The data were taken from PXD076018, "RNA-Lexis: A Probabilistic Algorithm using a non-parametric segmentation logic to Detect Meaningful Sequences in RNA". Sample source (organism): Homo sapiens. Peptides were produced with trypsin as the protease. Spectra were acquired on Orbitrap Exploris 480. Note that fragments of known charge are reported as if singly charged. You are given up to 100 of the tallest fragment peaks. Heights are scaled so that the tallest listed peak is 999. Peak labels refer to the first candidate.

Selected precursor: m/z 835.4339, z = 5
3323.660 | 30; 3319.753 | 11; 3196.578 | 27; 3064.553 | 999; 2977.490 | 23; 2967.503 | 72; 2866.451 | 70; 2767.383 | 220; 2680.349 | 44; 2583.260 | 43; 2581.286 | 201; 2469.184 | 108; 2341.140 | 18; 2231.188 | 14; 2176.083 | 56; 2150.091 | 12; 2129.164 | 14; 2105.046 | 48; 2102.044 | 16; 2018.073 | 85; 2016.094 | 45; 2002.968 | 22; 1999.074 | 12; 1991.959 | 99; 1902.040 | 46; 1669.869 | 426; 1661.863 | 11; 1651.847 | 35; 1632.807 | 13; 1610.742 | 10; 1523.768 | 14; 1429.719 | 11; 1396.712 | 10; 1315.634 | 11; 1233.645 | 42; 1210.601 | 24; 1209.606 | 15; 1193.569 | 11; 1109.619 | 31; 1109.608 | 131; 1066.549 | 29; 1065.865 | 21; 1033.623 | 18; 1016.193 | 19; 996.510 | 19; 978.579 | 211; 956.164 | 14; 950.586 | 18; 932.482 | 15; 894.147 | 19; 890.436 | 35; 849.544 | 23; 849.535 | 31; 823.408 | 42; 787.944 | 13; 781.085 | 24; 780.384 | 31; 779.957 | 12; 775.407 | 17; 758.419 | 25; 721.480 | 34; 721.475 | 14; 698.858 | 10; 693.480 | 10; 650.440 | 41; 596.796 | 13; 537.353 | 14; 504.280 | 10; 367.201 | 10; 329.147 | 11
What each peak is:
3064.553 → y27
2767.383 → y24
978.579 → b9
2581.286 → y22
1109.608 → b10
1991.959 → y17
2967.503 → y26
2866.451 → y25
2176.083 → y19
2105.046 → y18
2680.349 → y23
823.408 → y21 3+
650.440 → b6
890.436 → y7
849.535 → b8
780.384 → y20 3+
1065.865 → y28 3+
950.586 → a9
775.407 → y6
1523.768 → y27-H2O 2+
956.164 → y25 3+
721.475 → b7
537.353 → b5
787.944 → b15-H2O 2+
329.147 → internal AQE
693.480 → a7
504.280 → y4
1610.742 → y14
Assignment: IRGPLLAQEMPTVSVLEYALPQRPPQGPEDDRDLSER [high]
PTMs: none
Molecular formula: C181H294N52O59S
Calculated monoisotopic mass: 4172.1324 Da
Precursor mass error: +0.2 ppm
Backbone bonds with an ion: 20 of 36
Organism: Homo sapiens
Measured neutral mass: 4172.133 Da